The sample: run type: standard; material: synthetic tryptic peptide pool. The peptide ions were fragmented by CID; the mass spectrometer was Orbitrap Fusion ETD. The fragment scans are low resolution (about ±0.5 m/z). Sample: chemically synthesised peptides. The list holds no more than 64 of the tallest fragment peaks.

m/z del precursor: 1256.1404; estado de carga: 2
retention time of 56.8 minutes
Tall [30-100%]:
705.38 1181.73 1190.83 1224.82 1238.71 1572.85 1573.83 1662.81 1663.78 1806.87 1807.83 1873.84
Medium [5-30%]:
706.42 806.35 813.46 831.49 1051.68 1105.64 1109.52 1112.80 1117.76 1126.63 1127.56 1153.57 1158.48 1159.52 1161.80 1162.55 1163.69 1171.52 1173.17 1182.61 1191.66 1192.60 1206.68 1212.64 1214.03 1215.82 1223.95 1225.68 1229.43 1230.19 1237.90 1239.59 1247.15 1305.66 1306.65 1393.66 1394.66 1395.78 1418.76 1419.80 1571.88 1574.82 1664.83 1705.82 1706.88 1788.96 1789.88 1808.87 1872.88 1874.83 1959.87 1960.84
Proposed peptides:
1. TSVYTSPLPFIFHNTTPSFNQL - very likely, 90%
Modified residues: none
Calculated mass: 2510.2482 Da
Intensity explained: 49%
Neutral mass: 2510.266 Da
Termini: one end was not made by the enzyme
Interpreted peaks: y6+ at 705.38, y7+ at 806.35, y10+ at 1158.48, y11+ at 1305.66, y12+ at 1418.76, y14+ at 1662.81, y16+ at 1872.88, y17+ at 1959.87, y19++ at 1112.80, b11+ at 1206.68, b15+ at 1705.82, b16+ at 1806.87, b20++ at 1126.63, b21++ at 1190.83, b8-H2O+ at 831.49, parent-H2O++ at 1247.15, y6+ M+1 at 706.42, y10+ M+1 at 1159.52, y11+ M+1 at 1306.65, y12+ M+1 at 1419.80, y14+ M+1 at 1663.78, b15+ M+1 at 1706.88, b16+ M+1 at 1807.83, y16+ M+1 at 1873.84, y17+ M+1 at 1960.84